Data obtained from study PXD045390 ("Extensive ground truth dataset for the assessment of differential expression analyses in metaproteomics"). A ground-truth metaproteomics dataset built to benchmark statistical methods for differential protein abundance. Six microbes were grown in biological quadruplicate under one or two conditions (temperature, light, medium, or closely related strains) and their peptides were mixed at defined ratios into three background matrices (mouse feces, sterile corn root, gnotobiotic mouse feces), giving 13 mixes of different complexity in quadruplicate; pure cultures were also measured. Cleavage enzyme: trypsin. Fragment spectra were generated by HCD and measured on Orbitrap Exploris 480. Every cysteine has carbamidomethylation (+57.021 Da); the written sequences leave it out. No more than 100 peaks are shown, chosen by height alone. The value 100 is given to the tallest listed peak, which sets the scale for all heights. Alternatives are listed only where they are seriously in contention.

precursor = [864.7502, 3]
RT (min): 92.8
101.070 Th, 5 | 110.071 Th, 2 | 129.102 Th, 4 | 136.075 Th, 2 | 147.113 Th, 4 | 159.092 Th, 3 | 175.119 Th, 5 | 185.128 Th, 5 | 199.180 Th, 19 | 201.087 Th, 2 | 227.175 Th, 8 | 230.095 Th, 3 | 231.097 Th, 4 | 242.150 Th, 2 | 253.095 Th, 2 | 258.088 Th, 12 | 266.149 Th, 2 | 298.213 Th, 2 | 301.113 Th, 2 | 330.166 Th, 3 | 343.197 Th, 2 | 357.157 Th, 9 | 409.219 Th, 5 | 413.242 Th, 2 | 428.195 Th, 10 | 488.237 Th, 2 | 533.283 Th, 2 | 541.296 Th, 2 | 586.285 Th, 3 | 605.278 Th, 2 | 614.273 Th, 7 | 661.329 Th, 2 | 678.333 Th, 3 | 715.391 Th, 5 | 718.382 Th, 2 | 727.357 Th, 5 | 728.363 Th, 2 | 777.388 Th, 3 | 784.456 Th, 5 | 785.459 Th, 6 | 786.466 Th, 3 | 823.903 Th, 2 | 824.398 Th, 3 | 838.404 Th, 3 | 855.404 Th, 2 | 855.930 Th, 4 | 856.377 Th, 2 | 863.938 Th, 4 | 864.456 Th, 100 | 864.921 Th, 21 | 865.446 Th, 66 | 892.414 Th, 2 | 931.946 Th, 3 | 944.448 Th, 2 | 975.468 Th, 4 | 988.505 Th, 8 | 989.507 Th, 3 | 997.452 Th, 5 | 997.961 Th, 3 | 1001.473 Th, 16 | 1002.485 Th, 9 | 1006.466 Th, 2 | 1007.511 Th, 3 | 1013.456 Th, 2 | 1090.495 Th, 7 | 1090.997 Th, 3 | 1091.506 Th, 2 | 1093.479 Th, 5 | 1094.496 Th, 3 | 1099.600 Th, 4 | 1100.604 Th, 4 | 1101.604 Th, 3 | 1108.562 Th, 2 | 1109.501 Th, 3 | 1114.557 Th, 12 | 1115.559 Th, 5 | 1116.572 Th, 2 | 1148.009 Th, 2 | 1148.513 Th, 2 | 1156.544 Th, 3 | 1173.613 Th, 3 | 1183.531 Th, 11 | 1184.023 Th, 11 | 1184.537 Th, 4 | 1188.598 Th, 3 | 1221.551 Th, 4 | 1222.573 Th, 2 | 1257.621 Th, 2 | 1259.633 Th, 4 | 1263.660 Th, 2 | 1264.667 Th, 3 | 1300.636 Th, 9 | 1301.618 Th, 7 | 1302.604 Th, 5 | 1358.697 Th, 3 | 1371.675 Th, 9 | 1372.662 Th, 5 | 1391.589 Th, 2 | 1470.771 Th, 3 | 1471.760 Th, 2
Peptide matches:
1. LIADWMTDGRTEIDHNSIDYAR, probability 90%
Mods: none
Molecular formula: C111H170N32O38S
Bonds covered: 11 of 21
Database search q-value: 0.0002
Observed mass: 2591.229 Da
Identified fragments:
175.119: y1+
409.219: y3+
838.404: y7+
975.468: y8+
488.237: y8++
1090.495: y9+
823.903: y14++
931.946: y16++
997.452: y17++
1148.009: y19++
1183.531: y20++
227.175: b2+
298.213: b3+
413.242: b4+
199.180: a2+
110.071: imm(H)
136.075: imm(Y)
159.092: imm(W)
824.398: y14++ iso1
997.961: y17++ iso1
1091.506: y9+ iso1
1148.513: y19++ iso1
1184.023: y20++ iso1